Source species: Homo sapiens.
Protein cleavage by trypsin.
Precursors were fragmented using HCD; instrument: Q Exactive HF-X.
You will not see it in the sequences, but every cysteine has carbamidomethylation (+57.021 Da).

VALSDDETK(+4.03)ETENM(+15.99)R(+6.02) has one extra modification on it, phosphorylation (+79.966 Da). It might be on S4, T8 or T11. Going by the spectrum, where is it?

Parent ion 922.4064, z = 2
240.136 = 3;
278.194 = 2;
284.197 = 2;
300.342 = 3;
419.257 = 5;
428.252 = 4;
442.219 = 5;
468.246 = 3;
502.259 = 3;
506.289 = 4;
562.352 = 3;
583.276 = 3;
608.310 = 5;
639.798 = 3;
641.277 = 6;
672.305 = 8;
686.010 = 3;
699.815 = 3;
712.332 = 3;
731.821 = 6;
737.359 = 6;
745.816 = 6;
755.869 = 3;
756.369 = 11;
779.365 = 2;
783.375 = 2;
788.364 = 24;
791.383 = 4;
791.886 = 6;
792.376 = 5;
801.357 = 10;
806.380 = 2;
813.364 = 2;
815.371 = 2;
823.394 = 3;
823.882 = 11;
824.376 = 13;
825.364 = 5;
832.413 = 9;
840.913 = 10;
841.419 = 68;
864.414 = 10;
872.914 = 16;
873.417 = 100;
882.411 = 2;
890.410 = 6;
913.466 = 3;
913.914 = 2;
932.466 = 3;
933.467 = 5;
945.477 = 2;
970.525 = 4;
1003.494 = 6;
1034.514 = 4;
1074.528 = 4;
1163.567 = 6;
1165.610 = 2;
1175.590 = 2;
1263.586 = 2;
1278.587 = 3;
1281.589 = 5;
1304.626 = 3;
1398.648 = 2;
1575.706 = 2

It is S4, and not T8, that fits y8 at 1034.514, y9 at 1163.567 and y10 at 1278.587. Modification at S4 explains y5 at 672.305, y6 at 801.357 and y9 at 1163.567; modification at T11 does not. The modified site is S4, giving VALS(+79.97)DDETK(+4.03)ETENM(+15.99)R(+6.02).

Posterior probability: 99%
Marked peaks: 873.417 (parent-H3PO4++); 788.364 (y13-H3PO4++); 823.882 (y14-H3PO4++); 801.357 (y6); 672.305 (y5); 890.410 (parent-CH4SO++); 731.821 (y12-H3PO4++); 1163.567 (y9); 737.359 (y6-CH4SO); 608.310 (y5-CH4SO); 933.467 (y7); 442.219 (y3); 970.525 (y8-CH4SO); 1034.514 (y8); 1074.528 (b10-H3PO4); 1278.587 (y10); 639.798 (y10++); 583.276 (b6-H3PO4); 468.246 (b5-H3PO4); 1304.626 (b12-H3PO4); 284.197 (b3); 1175.590 (b11-H3PO4); 945.477 (b9-H3PO4); 813.364 (b8-H3PO4); 1575.706 (y13-H3PO4)